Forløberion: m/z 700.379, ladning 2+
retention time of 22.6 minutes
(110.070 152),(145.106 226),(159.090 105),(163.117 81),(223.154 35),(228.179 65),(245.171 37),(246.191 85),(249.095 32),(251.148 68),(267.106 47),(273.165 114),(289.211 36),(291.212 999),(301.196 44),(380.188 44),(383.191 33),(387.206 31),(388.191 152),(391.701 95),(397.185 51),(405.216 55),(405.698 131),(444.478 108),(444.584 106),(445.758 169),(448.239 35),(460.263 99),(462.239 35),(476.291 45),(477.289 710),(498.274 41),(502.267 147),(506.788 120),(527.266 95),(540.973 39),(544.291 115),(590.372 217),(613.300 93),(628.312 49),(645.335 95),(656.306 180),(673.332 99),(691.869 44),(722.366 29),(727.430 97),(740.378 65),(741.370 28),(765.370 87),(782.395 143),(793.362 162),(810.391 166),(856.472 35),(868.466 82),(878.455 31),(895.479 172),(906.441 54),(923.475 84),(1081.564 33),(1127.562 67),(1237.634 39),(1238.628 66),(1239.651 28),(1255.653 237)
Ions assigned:
291.212 y1
477.289 y2
590.372 y3
727.430 y4
856.472 y5
506.788 y6++
273.165 b1
388.191 b2
544.291 b3
673.332 b4
810.391 b5
405.698 b5++
923.475 b6
462.239 b6++
460.263 y2-NH3
498.274 y6-NH3++
527.266 b3-NH3
656.306 b4-NH3
793.362 b5-NH3
397.185 b5-NH3++
906.441 b6-NH3
245.171 a1
645.335 a4
782.395 a5
895.479 a6
691.869 precursor-NH3++
223.154 HL-CO internal
249.095 EH-H2O internal
251.148 HL internal
267.106 EH internal
380.188 EHL internal
110.070 H immonium
159.090 W immonium
145.106 cleaved tag
Match: [iTRAQ4plex]-QDREHLWK[iTRAQ4plex]
Match probability: 0.90
Calculated monoisotopic mass: 1398.7612 Da
Cleavages seen: 7 of 7
From protein: NADPH--cytochrome P450 reductase (POR, P16435)
Protein's organism: Homo sapiens
Precursor neutral mass: 1398.743 Da

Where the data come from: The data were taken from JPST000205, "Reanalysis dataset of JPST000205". Sample source (organism): Homo sapiens. Sample details: strain: HCT116; material: cells; health: colorectal cancer; itraq mix: metastatic clone (116, 117) vs non-metastatic parent clone (114, 115). Digested with trypsin. The mass spectrometer was LTQ Orbitrap Velos.